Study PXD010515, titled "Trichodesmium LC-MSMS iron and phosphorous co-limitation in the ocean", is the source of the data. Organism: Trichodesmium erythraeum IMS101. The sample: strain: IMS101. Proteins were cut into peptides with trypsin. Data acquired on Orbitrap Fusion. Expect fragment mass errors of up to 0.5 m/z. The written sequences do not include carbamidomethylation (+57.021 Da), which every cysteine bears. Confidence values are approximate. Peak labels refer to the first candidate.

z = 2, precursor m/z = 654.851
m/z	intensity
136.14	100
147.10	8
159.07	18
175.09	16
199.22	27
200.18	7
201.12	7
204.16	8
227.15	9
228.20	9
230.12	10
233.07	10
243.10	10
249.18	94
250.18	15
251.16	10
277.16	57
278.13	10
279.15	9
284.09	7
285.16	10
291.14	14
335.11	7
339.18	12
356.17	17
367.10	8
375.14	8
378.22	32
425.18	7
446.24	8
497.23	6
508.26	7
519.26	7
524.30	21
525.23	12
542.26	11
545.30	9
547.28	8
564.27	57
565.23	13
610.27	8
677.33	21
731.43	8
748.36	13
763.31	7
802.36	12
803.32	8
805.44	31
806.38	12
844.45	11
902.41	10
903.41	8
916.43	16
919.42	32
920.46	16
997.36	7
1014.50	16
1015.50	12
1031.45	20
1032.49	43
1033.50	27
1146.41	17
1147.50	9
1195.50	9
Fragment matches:
| m/z | ion |
|---|---|
| 147.10 | y1 |
| 204.16 | y2 |
| 291.14 | y3 |
| 378.22 | y4 |
| 564.27 | y5 |
| 677.33 | y6 |
| 339.18 | y6++ |
| 748.36 | y7 |
| 375.14 | y7++ |
| 805.44 | y8 |
| 919.42 | y9 |
| 1032.49 | y10 |
| 1195.50 | y11 |
| 277.16 | b2 |
| 547.28 | y5-NH3 |
| 731.43 | y7-NH3 |
| 902.41 | y9-NH3 |
| 1014.50 | y10-H2O |
| 249.18 | a2 |
| 136.14 | imm. Y |
| 159.07 | imm. W |
| 565.23 | y5 isotope |
| 806.38 | y8 isotope |
| 920.46 | y9 isotope |
| 1033.50 | y10 isotope |
Rank 1: IYLNGALWSSGK
Confidence: 99%
Chemical formula: C61H93N15O17
Monoisotopic mass: 1307.6874 Da
Explained intensity: 61%
Bond coverage: 11 of 11
Protein match: LamG-like jellyroll fold domain-containing protein (Tery_2255, Q112U0)
Species: Trichodesmium erythraeum